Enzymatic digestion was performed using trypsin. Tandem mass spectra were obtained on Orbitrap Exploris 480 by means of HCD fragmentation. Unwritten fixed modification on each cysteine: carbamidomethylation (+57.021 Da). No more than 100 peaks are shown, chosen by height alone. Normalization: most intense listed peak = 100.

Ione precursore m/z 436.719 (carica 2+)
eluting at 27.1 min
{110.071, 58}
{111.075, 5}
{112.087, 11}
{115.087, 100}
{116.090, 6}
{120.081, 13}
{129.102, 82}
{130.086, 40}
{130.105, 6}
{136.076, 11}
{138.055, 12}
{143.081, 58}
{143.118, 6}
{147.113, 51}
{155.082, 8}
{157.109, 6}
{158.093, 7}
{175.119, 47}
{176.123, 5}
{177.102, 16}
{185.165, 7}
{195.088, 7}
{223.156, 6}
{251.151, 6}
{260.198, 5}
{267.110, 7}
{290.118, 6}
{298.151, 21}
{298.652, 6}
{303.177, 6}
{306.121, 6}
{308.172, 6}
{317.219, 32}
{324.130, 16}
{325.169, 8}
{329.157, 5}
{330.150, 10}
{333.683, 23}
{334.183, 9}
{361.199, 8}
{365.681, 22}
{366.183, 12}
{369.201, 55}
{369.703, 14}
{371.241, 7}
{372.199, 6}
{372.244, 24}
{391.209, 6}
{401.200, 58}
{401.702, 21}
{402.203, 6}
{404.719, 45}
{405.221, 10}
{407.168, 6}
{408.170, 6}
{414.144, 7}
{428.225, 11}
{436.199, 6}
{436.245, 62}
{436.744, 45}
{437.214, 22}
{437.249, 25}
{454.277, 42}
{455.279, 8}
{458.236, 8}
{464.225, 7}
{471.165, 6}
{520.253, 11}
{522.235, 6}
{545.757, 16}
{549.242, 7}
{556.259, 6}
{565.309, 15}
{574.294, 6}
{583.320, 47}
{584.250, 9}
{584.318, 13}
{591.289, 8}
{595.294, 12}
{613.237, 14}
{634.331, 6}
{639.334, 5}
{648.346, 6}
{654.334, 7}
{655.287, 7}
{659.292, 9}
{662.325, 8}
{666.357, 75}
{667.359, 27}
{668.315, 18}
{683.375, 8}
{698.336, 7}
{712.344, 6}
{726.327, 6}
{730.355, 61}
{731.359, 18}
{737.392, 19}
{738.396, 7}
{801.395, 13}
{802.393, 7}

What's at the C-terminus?
It is lysine (K).

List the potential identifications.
{"AAM[+15.9949]EHGLK": "confident"}

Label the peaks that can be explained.
a2 = 115.09 | y1-18 = 129.10 | y6-64 = 666.36 | y6 = 730.36 | b2 = 143.08 | y7^2 = 401.20 | imm H = 110.07 | y7-64^2 = 369.20 | y1 = 147.11 | y5 = 583.32 | prec-64^2 = 404.72 | y4 = 454.28 | y1-17 = 130.09 | y3 = 317.22 | y6-64 M+1 = 667.36 | y6-64^2 = 333.68 | internal EHGL = 437.21 | y6^2 = 365.68 | y7^2 M+1 = 401.70 | y7-64 = 737.39 | y6 M+1 = 731.36 | internal EHG = 324.13 | y5-18 = 565.31 | b6 = 613.24 | y7-64^2 M+1 = 369.70 | y5 M+1 = 584.32 | y7 = 801.40 | y6^2 M+1 = 366.18 | prec-64^2 M+1 = 405.22 | y6-64^2 M+1 = 334.18 | y4 M+1 = 455.28 | b7-64 = 662.33 | internal HG = 195.09 | y7-64 M+1 = 738.40 | y7 M+1 = 802.39 | b6-64 = 549.24 | internal M[+15.9949]EH = 414.14 | internal EH = 267.11 | internal EHG-18 = 306.12 | y1-18 M+1 = 130.11 | b7 = 726.33 | internal HGL = 308.17 | y6-18 = 712.34 | internal M[+15.9949]EHG = 471.17 | y7^2 M+2 = 402.20 | b3 = 290.12 | a2 M+1 = 116.09 | y2 = 260.20 | imm H M+1 = 111.08

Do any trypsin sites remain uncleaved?
No site was missed.